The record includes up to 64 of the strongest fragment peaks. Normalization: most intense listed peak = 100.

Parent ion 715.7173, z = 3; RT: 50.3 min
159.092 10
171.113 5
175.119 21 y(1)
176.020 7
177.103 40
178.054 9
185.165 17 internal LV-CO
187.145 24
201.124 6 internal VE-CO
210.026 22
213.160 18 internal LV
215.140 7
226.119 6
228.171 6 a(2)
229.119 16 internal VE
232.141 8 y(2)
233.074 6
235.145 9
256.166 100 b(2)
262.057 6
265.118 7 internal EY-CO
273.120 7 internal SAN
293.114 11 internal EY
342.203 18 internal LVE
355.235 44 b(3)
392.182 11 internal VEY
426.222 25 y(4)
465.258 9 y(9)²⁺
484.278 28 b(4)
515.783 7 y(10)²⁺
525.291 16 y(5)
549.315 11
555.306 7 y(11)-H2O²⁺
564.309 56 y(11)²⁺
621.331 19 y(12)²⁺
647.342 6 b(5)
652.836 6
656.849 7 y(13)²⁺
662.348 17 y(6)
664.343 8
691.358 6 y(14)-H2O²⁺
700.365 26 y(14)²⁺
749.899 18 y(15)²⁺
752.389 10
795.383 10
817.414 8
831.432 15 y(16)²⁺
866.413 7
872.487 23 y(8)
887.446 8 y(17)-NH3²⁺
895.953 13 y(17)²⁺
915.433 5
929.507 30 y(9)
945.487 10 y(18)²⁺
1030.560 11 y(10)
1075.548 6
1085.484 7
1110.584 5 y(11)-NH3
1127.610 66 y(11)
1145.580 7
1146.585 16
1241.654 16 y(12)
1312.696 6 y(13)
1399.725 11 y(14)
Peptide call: (+43.01)-VLVEYVSANPTGPLHVGHGR
Confidence: 90%
Mods: carbamylation on the N-terminus
Formula: C95H149N29O28
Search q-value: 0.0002
Source protein: Arginine--tRNA ligase (argS, A0A0S4KY99)
Residues: 127-146
Observed mass: 2144.130 Da

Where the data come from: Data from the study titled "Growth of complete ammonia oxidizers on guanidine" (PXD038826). Sample: Candidatus Nitrospira inopinata. The proteins had been digested by trypsin. For these measurements the instrument was Q Exactive HF and fragmentation was done by HCD.